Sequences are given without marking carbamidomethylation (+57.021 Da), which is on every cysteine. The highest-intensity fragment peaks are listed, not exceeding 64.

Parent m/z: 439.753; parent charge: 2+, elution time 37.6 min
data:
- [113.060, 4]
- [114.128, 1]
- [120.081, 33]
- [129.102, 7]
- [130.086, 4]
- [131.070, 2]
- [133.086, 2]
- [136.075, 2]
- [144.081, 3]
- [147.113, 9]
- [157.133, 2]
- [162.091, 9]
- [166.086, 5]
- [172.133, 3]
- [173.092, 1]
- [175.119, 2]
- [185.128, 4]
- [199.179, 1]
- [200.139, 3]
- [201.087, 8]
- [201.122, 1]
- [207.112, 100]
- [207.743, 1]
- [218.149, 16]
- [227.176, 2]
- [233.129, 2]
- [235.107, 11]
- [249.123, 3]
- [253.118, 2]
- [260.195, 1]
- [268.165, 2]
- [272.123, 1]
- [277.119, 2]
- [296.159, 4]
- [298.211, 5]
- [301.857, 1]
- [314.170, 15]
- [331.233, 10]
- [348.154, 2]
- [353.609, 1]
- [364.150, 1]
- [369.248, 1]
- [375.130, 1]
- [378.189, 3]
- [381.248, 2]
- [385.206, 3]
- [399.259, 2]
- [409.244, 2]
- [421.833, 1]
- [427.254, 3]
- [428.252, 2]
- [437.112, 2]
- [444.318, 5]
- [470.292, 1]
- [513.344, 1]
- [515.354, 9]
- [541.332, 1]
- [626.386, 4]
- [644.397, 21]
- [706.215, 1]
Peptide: SFEALLAK [99%]
PTMs: none | Bond coverage: 6 of 7 | Neutral mass: 877.491 Da | Residues whose order the peaks leave open: S1-F2
Peak assignments: 207.112 a_2, 120.081 imm(F), 644.397 y_6, 218.149 y_2, 314.170 int(EAL), 235.107 b_2, 331.233 y_3, 147.113 y_1, 515.354 y_5, 201.087 int(EA), 129.102 y_1-H2O, 298.211 int(ALL), 444.318 y_4, 130.086 y_1-NH3, 185.128 int(AL), 626.386 y_6-H2O, 296.159 int(EAL-H2O), 427.254 int(EALL), 249.123 int(FE-CO), 200.139 y_2-H2O, 277.119 int(FE), 157.133 int(AL-CO), 227.176 int(LL), 348.154 int(FEA), 173.092 int(EA-CO), 369.248 int(ALLA), 199.179 int(LL-CO), 364.150 b_3, 201.122 y_2-NH3

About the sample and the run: Enzyme: trypsin. Instrument used: Q Exactive. Fragmentation used: HCD.